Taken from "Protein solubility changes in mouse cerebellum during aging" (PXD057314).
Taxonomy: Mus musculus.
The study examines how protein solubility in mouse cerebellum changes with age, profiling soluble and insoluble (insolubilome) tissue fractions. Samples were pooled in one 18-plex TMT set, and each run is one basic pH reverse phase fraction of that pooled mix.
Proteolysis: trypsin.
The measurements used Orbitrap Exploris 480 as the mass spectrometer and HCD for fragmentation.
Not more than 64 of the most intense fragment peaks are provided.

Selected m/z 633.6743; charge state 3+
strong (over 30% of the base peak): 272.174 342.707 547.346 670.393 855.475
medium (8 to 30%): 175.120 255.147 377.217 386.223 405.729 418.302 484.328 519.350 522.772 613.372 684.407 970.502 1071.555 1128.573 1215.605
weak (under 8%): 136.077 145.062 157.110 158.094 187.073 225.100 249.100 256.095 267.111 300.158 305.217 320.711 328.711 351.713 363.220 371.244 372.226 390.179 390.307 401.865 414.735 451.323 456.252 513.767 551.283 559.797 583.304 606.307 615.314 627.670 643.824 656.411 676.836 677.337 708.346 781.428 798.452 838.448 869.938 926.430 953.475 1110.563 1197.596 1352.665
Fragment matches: 145.062 = internal-SG; 157.110 = y1-H2O; 158.094 = y1-NH3; 175.120 = y1; 187.073 = internal-GE; 225.100 = internal-HS; 249.100 = internal-EH-H2O; 255.147 = y2-NH3; 267.111 = internal-EH; 272.174 = y2; 300.158 = internal-GEL; 305.217 = intact tag; 342.707 = b3++; 371.244 = y3; 377.217 = b4-H2O++; 386.223 = b4++; 390.307 = a1; 405.729 = b5-H2O++; 414.735 = b5++; 418.302 = b1; 456.252 = b6-H2O++; 484.328 = y4; 513.767 = b7-H2O++; 519.350 = a2; 522.772 = b7++; 547.346 = b2; 551.283 = b8++; 606.307 = b9-H2O++; 613.372 = y5; 615.314 = b9++; 627.670 = precursor-H2O+++; 643.824 = b10++; 656.411 = a3; 670.393 = y6; 676.836 = y13++; 677.337 = y13++ iso1; 684.407 = b3; 708.346 = b11++; 781.428 = y7-NH3; 798.452 = y7; 838.448 = y8-NH3; 855.475 = y8; 953.475 = y9-NH3; 970.502 = y9; 1071.555 = y10; 1110.563 = y11-H2O; 1128.573 = y11; 1197.596 = y12-H2O; 1215.605 = y12; 1352.665 = y13
Interpretation: [TMTpro]-LEHSGTDGQGELVPR
Conf.: firm, 99%
Alternatives: none found
PTMs: a TMTpro tag on the N-terminus; Matched intensity: 91%; From protein: Centrobin (Cntrob, Q8CB62); Neutral mass: 1898.001 Da; Residues the ladder does not order: none